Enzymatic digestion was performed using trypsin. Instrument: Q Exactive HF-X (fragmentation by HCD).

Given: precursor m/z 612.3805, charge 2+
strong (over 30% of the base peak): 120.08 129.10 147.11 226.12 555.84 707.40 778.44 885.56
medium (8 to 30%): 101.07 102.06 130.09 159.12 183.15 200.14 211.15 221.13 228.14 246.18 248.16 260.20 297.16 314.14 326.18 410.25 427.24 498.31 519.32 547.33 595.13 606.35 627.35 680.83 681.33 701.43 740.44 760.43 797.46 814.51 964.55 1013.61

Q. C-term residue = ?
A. Lysine (K)

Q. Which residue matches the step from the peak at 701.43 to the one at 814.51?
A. The residue matching the gap of 113.08 is leucine or isoleucine (L/I), residue mass 113.08.

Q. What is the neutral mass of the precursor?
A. A neutral mass of 1222.746 Da follows from (m/z − 1.00728) × 2.

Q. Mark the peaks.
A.
immonium Q	101.07
immonium E	102.06
y1-H2O	129.10
y1-NH3	130.09
y1	147.11
a2	183.15
b2	211.15
internal PQ	226.12
y2	260.20
internal PQA	297.16
b4	410.25
y9-H2O^2	498.31
y10-NH3^2	547.33
y10^2	555.84
y6	701.43
y7	814.51
y8	885.56
y9	1013.61

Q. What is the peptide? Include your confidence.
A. IPQALENVVLK (firm, 99%)
Likely interfering peptide: ANKAELIESVATSTGLTK [z=3] - y2 248.16, y5 519.32, y6 606.35, b6 627.35, y7 707.40, b7 740.44, y8 778.44, y10 964.55